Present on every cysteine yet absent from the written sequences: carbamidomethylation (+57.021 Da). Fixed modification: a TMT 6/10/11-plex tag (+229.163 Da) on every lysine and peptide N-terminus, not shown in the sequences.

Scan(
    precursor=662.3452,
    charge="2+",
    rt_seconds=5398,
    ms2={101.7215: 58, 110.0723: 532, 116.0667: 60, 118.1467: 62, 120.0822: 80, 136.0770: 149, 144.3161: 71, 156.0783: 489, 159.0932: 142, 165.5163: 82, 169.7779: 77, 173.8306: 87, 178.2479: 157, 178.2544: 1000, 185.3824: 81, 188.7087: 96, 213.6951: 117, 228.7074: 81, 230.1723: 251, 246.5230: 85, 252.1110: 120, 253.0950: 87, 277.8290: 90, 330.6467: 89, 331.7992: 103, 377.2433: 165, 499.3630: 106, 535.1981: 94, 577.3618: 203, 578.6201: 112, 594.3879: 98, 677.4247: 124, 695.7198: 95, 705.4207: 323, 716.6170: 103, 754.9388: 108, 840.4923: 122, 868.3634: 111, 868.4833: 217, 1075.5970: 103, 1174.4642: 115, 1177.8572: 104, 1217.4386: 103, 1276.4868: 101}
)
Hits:
1. FVTQYWNH	0.98
Chemical formula: C61[13C]4H87N14[15N]O15 | Mass error: +11.2 ppm | Intensity explained: 44% | Bond coverage: 5 of 7 | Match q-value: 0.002 | Protein: SnoaL-like domain-containing protein (Dhaf_1132, B8FZW8) | Organism: Desulfitobacterium hafniense | Measured neutral mass: 1322.676 Da | Order taken from the database: V2-T3, W6-N7
Fragment annotation: imm(H) (110.0723), imm(F) (120.0822), imm(Y) (136.0770), y1 (156.0783), imm(W) (159.0932), whole tag (230.1723), y2-18 (252.1110), y2-17 (253.0950), b1 (377.2433), b3 (577.3618), a4 (677.4247), b4 (705.4207), a5 (840.4923), b5 (868.4833)

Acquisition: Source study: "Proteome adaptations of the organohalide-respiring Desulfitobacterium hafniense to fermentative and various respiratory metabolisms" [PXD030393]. Source organism: Desulfitobacterium hafniense DCB-2. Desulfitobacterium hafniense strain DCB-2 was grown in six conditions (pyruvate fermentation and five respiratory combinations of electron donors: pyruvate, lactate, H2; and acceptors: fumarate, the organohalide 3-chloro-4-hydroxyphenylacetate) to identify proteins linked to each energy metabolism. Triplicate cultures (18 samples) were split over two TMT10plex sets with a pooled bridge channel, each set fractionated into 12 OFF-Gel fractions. The sample: strain: DCB-2; material: cells; extract: OFF-Gel peptide fraction; fraction: 10. enzyme=trypsin. Data were collected with HCD fragmentation on Orbitrap Fusion Lumos.